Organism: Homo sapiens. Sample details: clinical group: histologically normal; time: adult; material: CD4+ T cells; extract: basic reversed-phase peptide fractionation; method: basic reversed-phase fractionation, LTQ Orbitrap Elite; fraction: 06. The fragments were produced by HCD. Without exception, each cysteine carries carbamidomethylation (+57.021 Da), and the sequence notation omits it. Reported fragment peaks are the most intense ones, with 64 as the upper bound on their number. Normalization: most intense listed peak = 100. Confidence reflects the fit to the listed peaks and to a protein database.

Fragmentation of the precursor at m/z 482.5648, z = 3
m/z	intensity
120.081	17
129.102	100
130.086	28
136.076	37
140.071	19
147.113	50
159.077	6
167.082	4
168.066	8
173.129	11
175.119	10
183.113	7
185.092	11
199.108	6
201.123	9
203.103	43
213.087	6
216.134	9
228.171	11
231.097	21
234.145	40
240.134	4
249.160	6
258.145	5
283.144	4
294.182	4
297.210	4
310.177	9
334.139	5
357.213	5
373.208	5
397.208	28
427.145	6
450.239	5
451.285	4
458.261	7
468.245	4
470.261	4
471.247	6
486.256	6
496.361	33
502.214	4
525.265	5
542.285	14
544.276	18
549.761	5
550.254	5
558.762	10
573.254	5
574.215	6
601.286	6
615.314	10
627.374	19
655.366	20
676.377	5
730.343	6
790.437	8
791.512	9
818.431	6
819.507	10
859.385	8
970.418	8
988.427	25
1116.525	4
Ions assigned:
imm. F: 120.081
y1-18: 129.102
y1-17: 130.086
imm. Y: 136.076
y1: 147.113
y3^2: 199.108
a2: 203.103
b2-18: 213.087
y2-18: 216.134
int VK: 228.171
b2: 231.097
y2: 234.145
int KE-18: 240.134
int KE: 258.145
int DAF: 334.139
int EVK: 357.213
y3: 397.208
b4: 458.261
int EVKE: 486.256
int KEED: 502.214
y4: 544.276
y9-18^2: 549.761
y9-17^2: 550.254
y9^2: 558.762
y5: 615.314
y6: 730.343
y7: 859.385
y8-18: 970.418
y8: 988.427
y9: 1116.525
Sequences that fit:
1. TEVKEEDAFYSK (prob. 99%)
Mods: none
Mass error: +0.3 ppm
Intensity explained: 64%
Bond coverage: 10 of 11
Source protein: Nuclear pore complex protein Nup50 (NUP50, Q9UKX7)
Residues whose order the peaks leave open: T1-E2